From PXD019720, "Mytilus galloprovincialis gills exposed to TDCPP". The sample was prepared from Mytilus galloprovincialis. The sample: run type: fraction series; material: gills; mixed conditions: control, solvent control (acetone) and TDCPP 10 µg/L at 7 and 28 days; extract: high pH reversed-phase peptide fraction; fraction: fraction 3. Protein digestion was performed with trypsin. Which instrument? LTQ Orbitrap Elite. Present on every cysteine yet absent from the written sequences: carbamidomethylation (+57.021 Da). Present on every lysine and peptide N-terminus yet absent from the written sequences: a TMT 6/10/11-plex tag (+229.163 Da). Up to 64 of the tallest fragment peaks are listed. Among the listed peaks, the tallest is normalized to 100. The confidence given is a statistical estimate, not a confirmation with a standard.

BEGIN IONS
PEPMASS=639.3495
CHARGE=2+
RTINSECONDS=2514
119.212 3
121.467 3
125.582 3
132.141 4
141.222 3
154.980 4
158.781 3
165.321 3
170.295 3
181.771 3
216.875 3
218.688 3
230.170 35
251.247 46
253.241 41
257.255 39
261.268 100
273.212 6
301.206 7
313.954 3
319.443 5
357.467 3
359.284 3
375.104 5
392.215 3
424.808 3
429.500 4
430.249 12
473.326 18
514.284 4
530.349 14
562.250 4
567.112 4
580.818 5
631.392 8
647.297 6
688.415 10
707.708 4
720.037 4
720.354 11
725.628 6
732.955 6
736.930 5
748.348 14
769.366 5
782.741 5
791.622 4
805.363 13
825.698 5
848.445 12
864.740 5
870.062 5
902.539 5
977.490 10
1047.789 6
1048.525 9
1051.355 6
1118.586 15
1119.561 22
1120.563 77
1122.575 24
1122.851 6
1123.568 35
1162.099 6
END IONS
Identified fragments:
mz,ion
473.33,y2
530.35,y3
631.39,y4
688.42,y5
848.45,y6
977.49,y7
301.21,b1
430.25,b2
647.30,b4
748.35,b5
805.36,b6
273.21,a1
720.35,a5
230.17,cleaved tag
Candidates: {"AECGTGPK": "99%"}
Formula: C48[13C]8H94N12[15N]2O17S
Calculated mass: 1276.6851 Da
Bonds covered: 6 of 7
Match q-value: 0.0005
Protein match: Anamorsin homolog (MGAL_10B068608, A0A8B6D0Q2)
Residues: 217-224
Protein's organism: Mytilus galloprovincialis